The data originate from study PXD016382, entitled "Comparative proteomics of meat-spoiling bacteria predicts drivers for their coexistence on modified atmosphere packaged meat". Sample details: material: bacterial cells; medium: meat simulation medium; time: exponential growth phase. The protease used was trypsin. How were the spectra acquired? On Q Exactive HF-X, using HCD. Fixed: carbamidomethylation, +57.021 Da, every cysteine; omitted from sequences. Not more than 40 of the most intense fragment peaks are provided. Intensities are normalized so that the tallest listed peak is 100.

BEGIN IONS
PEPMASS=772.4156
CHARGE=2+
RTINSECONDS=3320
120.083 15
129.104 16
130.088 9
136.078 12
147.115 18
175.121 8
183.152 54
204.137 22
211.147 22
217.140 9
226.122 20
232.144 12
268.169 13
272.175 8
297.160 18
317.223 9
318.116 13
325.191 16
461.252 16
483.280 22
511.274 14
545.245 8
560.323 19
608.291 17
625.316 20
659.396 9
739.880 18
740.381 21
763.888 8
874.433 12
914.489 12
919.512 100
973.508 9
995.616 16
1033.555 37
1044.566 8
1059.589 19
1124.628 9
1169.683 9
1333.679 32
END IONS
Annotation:
  136.078 immonium Y
  175.121 y1+
  183.152 a2+
  211.147 b2+
  268.169 b3+
  325.191 b4+
  461.252 y4+
  483.280 a5+
  511.274 b5+
  560.323 y5+
  608.291 b6-NH3+
  625.316 b6+
  659.396 y6+
  919.512 y8+
  1033.555 y9+
  1333.679 y12+
What it could be: {"PLGGWNPYVVSAQR": 0.99}
Formula: C71H106N20O19
Calculated monoisotopic mass: 1542.7943 Da
Stretches of unproven order: P1-L2, P7-Y8, S11-Q13